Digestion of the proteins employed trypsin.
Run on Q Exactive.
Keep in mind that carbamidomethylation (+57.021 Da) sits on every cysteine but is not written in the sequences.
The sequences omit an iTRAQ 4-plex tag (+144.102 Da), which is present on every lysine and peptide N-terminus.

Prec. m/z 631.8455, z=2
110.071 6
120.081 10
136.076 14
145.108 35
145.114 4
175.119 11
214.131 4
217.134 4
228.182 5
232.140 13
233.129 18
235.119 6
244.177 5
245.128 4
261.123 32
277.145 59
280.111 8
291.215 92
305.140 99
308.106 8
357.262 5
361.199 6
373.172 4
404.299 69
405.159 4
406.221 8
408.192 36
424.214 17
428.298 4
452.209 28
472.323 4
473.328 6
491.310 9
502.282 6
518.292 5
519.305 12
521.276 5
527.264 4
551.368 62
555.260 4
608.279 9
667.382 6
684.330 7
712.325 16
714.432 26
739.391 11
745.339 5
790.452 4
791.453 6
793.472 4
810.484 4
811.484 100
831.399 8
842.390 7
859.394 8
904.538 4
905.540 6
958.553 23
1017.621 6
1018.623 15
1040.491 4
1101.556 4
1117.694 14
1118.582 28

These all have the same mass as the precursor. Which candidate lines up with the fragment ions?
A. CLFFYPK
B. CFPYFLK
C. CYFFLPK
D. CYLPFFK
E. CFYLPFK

The answer is B.

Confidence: 99%
Marked peaks: y1 at 291.22; y2 at 404.30; y3 at 551.37; y4 at 714.43; y5 at 811.48; y6 at 958.55; b1 at 305.14; b2 at 452.21; b4 at 712.33; b5 at 859.39; a1 at 277.15; a2 at 424.21; a4 at 684.33; a5 at 831.40; internal FP-28 at 217.13; internal PY-28 at 233.13; internal FP at 245.13; internal PY at 261.12; internal FPY at 408.19; internal PYFL at 521.28; internal FPYF at 555.26; imm(F) at 120.08; imm(Y) at 136.08; whole tag at 145.11